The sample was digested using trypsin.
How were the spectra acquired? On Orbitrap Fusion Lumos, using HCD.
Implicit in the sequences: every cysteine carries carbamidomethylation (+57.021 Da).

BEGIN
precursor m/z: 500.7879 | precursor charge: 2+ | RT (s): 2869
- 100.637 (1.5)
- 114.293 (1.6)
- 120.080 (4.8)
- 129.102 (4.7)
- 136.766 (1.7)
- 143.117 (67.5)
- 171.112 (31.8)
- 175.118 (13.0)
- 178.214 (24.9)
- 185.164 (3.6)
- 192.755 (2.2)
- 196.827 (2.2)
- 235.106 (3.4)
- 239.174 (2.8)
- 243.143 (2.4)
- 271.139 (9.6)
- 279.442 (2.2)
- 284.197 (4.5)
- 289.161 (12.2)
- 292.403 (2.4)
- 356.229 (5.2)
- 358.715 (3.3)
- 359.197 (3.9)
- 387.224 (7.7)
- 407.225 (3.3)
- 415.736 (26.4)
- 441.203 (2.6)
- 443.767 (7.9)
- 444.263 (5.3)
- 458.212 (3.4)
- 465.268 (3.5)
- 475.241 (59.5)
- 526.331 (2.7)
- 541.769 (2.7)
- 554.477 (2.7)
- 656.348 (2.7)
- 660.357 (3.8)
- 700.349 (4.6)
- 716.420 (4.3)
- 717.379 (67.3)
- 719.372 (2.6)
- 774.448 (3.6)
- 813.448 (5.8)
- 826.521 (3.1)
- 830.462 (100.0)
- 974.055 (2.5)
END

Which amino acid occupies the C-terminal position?
The residue is arginine (R).

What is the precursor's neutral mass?
With 1.00728 as the proton mass, (m/z − 1.00728) × 2 = 999.561 Da.

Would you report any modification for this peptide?
Yes (a diglycine remnant of ubiquitin on K4).

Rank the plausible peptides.
LGLK(gg)NWR [fairly confident, 95%]

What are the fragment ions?
143.117 -> a2 | 171.112 -> b2 | 175.118 -> y1 | 284.197 -> b3 | 356.229 -> int(LK(gg)) | 359.197 -> y4++ | 407.225 -> y5-NH3++ | 415.736 -> y5++ | 458.212 -> y3-NH3 | 475.241 -> y3 | 526.331 -> b4 | 656.348 -> int(LK(gg)NW) | 700.349 -> y4-NH3 | 717.379 -> y4 | 830.462 -> y5

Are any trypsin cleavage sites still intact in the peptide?
No, none.

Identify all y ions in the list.
y1, y3, y4 and y5.

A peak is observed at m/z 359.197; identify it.
m/z 359.197 is y4++: the last 4 residues (KNWR), charge 2+.